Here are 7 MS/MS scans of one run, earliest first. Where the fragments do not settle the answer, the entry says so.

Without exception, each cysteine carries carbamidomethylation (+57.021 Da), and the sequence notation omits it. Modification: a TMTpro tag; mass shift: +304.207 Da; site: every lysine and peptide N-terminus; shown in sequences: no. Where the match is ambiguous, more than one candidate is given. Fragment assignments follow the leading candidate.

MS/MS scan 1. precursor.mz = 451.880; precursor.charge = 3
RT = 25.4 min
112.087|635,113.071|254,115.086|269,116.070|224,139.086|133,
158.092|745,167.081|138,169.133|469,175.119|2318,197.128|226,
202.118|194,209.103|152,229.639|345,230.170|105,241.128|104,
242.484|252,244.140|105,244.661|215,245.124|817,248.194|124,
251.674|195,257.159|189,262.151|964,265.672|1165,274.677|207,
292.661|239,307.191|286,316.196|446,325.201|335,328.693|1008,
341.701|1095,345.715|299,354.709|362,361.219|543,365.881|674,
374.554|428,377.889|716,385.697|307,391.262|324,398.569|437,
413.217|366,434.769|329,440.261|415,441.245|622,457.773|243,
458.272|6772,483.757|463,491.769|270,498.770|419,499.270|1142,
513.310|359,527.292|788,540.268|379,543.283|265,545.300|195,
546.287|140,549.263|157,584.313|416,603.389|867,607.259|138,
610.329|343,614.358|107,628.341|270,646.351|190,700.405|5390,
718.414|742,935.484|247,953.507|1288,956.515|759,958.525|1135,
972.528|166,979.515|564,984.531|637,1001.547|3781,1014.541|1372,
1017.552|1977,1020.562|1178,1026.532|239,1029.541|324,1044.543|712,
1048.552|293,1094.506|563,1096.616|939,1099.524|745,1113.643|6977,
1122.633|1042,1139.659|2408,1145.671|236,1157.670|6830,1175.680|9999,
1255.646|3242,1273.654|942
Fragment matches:
* 112.087 = imm(R-NH3)
* 158.092 = y1-NH3
* 175.119 = y1
* 229.639 = y4^2
* 244.140 = y2-H2O
* 245.124 = y2-NH3
* 262.151 = y2
* 265.672 = b2-H3PO4^2
* 316.196 = b3-H3PO4^2
* 361.219 = y3
* 440.261 = y4-H2O
* 441.245 = y4-NH3
* 458.272 = y4
* 527.292 = y5-H3PO4
* 607.259 = y5-H2O
* 628.341 = y6-H3PO4
Candidate peptides:
* S[Phospho]RTS[Phospho]PVSR	probable, 95%
Backbone bonds with an ion: 4 of 7 | Order not shown by the fragments: S1-S4

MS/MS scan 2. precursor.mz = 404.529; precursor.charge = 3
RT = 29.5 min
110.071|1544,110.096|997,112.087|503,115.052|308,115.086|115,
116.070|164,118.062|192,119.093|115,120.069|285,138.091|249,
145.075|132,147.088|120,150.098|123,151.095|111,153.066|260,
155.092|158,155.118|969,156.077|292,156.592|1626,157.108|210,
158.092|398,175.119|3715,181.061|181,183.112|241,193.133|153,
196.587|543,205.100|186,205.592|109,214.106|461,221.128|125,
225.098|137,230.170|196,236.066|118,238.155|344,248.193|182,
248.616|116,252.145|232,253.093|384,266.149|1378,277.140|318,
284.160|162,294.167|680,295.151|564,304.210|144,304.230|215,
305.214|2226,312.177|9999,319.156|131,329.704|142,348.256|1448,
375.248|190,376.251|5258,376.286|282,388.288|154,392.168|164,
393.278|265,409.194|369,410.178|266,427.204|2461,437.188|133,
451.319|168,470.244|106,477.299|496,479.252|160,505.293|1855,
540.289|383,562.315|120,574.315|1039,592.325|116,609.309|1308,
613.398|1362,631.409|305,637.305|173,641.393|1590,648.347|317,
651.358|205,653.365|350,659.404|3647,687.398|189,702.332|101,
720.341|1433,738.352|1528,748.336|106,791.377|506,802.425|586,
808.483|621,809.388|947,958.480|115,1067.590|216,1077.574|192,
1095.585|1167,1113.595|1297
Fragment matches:
* 110.071 = imm(H)
* 112.087 = imm(R-NH3)
* 156.592 = y2^2
* 157.108 = y1-H2O
* 158.092 = y1-NH3
* 175.119 = y1
* 205.100 = y3-H2O^2
* 205.592 = y3-NH3^2
* 214.106 = y3^2
* 225.098 = int. DH-CO
* 253.093 = int. DH
* 294.167 = y2-H2O
* 295.151 = y2-NH3
* 305.214 = whole tag
* 312.177 = y2
* 348.256 = a1
* 376.251 = b1
* 409.194 = y3-H2O
* 410.178 = y3-NH3
* 427.204 = y3
* 470.244 = b6-H3PO4^2
* 477.299 = a2
* 505.293 = b2
* 540.289 = y4
* 574.315 = b3-H3PO4
* 609.309 = y5-H3PO4
* 687.398 = b4-H3PO4
* 738.352 = y6-H3PO4
* 802.425 = b5-H3PO4
Candidate peptides:
* AES[Phospho]LDHR	secure, 99%
Backbone bonds with an ion: 6 of 6 | Order not shown by the fragments: none

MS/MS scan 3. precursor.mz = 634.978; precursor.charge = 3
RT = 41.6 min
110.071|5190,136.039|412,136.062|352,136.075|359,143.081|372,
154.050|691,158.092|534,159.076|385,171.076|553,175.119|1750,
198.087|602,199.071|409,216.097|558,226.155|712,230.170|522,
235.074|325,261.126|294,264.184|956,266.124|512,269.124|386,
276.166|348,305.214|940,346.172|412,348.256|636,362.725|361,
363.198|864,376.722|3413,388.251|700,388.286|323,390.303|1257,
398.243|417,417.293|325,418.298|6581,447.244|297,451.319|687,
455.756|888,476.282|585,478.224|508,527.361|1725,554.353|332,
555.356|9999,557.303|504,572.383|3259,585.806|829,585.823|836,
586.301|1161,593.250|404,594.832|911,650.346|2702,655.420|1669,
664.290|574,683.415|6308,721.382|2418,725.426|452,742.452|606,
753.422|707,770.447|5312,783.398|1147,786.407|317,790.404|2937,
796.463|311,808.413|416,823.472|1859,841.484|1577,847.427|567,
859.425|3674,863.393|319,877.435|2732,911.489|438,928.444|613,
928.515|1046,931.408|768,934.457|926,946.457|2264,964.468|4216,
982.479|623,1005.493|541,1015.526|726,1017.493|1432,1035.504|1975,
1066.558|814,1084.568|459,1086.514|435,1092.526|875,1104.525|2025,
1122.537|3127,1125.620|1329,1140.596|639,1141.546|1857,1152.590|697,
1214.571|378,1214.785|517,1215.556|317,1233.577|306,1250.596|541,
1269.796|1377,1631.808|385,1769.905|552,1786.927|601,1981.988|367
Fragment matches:
* 110.071 = imm(H)
* 158.092 = y1-NH3
* 159.076 = int. SA
* 175.119 = y1
* 198.087 = int. QS-H2O
* 216.097 = int. QS
* 266.124 = int. HQ
* 276.166 = y2
* 305.214 = whole tag
* 346.172 = y3-NH3
* 363.198 = y3
* 376.722 = b4-H2O^2
* 390.303 = a1
* 418.298 = b1
* 455.756 = b6-H2O^2
* 476.282 = y4
* 527.361 = a2
* 555.356 = b2
* 650.346 = y6
* 655.420 = a3
* 683.415 = b3
* 721.382 = y7
* 742.452 = a4
* 753.422 = b4-NH3
* 770.447 = b4
* 790.404 = y8-H2O
* 808.413 = y8
* 823.472 = b5-H2O
* 841.484 = b5
* 877.435 = y9-H3PO4
* 911.489 = b6-NH3
* 928.515 = b6
* 964.468 = y10-H3PO4
* 1035.504 = y11-H3PO4
* 1084.568 = b8-H3PO4
* 1122.537 = y12-H3PO4
* 1250.596 = y13-H3PO4
Candidate peptides:
* LHQSASS[Phospho]SASSLSTR	favoured, 65%
* LHQSASSS[Phospho]ASSLSTR	outside chance, 35%
The peaks do not settle the modification site.

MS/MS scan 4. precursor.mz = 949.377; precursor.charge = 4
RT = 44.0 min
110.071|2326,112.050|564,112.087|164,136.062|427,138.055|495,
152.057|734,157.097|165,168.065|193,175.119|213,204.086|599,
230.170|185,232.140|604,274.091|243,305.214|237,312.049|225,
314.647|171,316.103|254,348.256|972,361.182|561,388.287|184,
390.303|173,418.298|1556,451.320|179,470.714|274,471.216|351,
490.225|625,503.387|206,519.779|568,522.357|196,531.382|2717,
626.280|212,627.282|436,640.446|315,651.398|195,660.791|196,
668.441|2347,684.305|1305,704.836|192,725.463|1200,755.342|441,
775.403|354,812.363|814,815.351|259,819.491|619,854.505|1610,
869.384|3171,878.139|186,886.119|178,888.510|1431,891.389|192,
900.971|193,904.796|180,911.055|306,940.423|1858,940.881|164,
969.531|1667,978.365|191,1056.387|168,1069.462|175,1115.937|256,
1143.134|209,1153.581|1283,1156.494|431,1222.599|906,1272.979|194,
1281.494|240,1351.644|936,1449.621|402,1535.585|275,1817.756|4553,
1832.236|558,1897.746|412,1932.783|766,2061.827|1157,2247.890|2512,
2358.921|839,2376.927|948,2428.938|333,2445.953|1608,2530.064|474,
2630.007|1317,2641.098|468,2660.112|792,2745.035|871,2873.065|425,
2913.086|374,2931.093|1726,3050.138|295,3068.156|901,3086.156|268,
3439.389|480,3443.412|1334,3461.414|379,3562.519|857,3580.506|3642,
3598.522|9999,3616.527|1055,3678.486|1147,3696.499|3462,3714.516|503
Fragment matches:
* 110.071 = imm(H)
* 112.087 = imm(R-NH3)
* 175.119 = y1
* 232.140 = y2
* 305.214 = whole tag
* 361.182 = y3
* 390.303 = a1
* 418.298 = b1
* 470.714 = y10^2
* 490.225 = y4
* 503.387 = a2
* 519.779 = b7-H3PO4^2
* 531.382 = b2
* 626.280 = b8^2
* 627.282 = y5
* 640.446 = a3
* 660.791 = b9-H3PO4^2
* 668.441 = b3
* 684.305 = y6
* 725.463 = b4
* 755.342 = y7
* 812.363 = y8
* 854.505 = b5
* 869.384 = y9
* 940.423 = y10
* 969.531 = b6
* 1069.462 = y11
* 1115.937 = b17-NH3^2
* 1153.581 = b8-H3PO4
* 1156.494 = y12
* 1449.621 = b10-H3PO4
* 1817.756 = y19
* 1897.746 = precursor^2
* 1932.783 = y20
* 2061.827 = y21
* 2247.890 = b17
* 2358.921 = y24-H2O
* 2376.927 = y24
* 2445.953 = y25-H3PO4
Candidate peptides:
* LIHGEDS[Phospho]DS[Phospho]EGEEDGRGSSGCSEAGGAGHEEGR	secure, 99%
Backbone bonds with an ion: 24 of 32 | Order not shown by the fragments: S7-D8, E10-E12, G15-G17, S18-C21

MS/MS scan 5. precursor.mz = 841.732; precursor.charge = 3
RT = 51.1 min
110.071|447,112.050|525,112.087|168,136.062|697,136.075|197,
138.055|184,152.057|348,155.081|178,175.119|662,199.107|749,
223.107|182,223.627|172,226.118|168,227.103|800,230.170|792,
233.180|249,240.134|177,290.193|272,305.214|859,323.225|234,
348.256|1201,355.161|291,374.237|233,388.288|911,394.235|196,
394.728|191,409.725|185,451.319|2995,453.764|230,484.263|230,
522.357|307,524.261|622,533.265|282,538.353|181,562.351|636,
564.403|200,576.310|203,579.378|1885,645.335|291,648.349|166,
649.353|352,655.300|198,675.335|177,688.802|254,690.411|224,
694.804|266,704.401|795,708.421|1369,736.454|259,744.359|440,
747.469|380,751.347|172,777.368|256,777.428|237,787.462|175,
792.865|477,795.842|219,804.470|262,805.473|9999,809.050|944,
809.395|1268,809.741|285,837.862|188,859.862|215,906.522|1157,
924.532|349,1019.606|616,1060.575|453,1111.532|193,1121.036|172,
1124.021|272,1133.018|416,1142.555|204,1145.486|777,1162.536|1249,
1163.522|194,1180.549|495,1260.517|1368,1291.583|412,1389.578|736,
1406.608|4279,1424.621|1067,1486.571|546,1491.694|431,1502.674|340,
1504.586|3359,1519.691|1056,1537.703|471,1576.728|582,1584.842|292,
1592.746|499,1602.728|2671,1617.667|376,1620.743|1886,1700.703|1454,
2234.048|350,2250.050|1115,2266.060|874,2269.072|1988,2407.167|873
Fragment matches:
* 112.087 = imm(R-NH3)
* 199.107 = int. TP
* 227.103 = int. PE
* 290.193 = y2^2
* 305.214 = whole tag
* 355.161 = int. PEQ
* 394.235 = y4-H2O^2
* 394.728 = y4-NH3^2
* 409.725 = b5-H3PO4^2
* 451.319 = y1
* 453.764 = y5^2
* 524.261 = b7-H3PO4^2
* 562.351 = y2-NH3
* 579.378 = y2
* 690.411 = y3-H2O
* 704.401 = b4-H3PO4
* 708.421 = y3
* 787.462 = y4-H2O
* 805.473 = y4
* 859.862 = b12^2
* 906.522 = y5
* 1019.606 = y6
* 1145.486 = b7
* 1162.536 = b8-H3PO4
* 1260.517 = b8
* 1291.583 = b9-H3PO4
* 1406.608 = b10-H3PO4
* 1486.571 = b10-H2O
* 1504.586 = b10
* 1519.691 = b11-H3PO4
* 1617.667 = b11
* 1620.743 = b12-H3PO4
* 1700.703 = b12-H2O
Candidate peptides:
* SRSS[Phospho]NNDDEDLTPEQK	uncertain, 50%
* SRS[Phospho]SNNDDEDLTPEQK	outside chance, 30%
* S[Phospho]RSSNNDDEDLTPEQK	outside chance, 15%
The peaks do not settle the modification site.

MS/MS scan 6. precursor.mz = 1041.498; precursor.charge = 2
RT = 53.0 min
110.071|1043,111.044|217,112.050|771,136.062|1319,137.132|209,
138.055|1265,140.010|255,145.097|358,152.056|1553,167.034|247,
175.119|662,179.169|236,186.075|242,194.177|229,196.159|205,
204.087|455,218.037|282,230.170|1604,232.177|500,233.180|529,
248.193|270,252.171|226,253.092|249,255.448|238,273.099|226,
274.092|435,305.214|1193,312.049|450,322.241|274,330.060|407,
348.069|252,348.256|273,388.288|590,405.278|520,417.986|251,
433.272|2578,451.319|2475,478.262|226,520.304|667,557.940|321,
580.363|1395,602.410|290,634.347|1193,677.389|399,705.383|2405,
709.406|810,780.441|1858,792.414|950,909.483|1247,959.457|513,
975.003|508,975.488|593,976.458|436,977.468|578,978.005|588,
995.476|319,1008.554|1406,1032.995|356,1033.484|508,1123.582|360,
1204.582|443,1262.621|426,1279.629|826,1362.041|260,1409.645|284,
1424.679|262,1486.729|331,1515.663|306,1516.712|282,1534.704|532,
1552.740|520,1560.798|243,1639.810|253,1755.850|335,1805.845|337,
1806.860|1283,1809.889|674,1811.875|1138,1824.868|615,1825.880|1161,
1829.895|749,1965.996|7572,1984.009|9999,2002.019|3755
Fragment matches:
* 305.214 = whole tag
* 405.278 = a1
* 433.272 = b1
* 451.319 = y1
* 520.304 = b2
* 580.363 = y2
* 634.347 = b3
* 677.389 = a4
* 705.383 = b4
* 709.406 = y3
* 780.441 = y4
* 792.414 = b5
* 909.483 = y5
* 976.458 = b7-H3PO4
* 1008.554 = y6
* 1123.582 = y7
* 1204.582 = b9-H3PO4
* 1279.629 = y9-H3PO4
Candidate peptides:
* QSNASS[Phospho]DVEAEEK	probable, 95%
Backbone bonds with an ion: 12 of 12 | Order not shown by the fragments: none

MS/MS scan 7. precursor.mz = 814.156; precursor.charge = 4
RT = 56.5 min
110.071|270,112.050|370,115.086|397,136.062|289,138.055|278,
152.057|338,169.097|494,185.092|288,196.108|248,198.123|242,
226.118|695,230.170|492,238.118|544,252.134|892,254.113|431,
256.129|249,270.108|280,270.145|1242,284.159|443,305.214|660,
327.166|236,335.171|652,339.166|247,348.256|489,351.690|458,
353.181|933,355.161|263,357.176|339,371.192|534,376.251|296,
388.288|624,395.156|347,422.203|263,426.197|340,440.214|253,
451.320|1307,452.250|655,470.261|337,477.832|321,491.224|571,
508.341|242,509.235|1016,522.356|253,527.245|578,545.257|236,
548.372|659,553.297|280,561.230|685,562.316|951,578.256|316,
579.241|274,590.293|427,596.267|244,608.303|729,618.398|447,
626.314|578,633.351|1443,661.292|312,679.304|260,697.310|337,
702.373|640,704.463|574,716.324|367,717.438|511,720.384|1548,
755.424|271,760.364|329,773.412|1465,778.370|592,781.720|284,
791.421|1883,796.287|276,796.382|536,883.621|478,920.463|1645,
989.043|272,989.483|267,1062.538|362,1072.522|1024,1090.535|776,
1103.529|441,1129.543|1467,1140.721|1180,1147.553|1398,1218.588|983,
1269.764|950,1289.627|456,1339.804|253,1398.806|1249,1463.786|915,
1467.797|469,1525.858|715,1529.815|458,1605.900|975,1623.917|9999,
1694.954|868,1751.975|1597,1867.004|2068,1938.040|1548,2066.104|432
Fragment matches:
* 169.097 = int. AP
* 198.123 = int. PQ-CO
* 226.118 = int. PQ
* 305.214 = whole tag
* 348.256 = a1
* 355.161 = int. PQE
* 376.251 = b1
* 426.197 = int. APQE
* 451.320 = y1
* 477.832 = y3^2
* 562.316 = b3
* 633.351 = b4
* 702.373 = b5-H2O
* 720.384 = b5
* 755.424 = y8-NH3^2
* 773.412 = b6-H2O
* 791.421 = b6
* 883.621 = y2
* 920.463 = b7
* 989.483 = b8-H3PO4
* 1090.535 = b9-H3PO4
* 1140.721 = y5
* 1147.553 = b10-H3PO4
* 1218.588 = b11-H3PO4
* 1269.764 = y6
* 1289.627 = b12-H3PO4
* 1398.806 = y7
* 1605.900 = y9-H2O
* 1623.917 = y9
* 1694.954 = y10
* 1751.975 = y11
* 1867.004 = y12
* 1938.040 = y13
* 2066.104 = y15
Candidate peptides:
* AGEASAES[Phospho]TGAADGAPQEEGEAKK	favoured, 65%
* AGEASAEST[Phospho]GAADGAPQEEGEAKK	outside chance, 30%
The peaks do not settle the modification site.

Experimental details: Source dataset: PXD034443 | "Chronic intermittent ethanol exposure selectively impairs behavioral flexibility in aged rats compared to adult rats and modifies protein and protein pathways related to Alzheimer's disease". Taxonomy: Rattus norvegicus. The sample: material: hippocampus; time: aged (70 weeks old at start); extract: phosphopeptide enrichment; tmt mix: ethanol gavage and water gavage rats; fraction: 11. Enzymatic digestion was performed using trypsin. Note that the instrument was Q Exactive HF.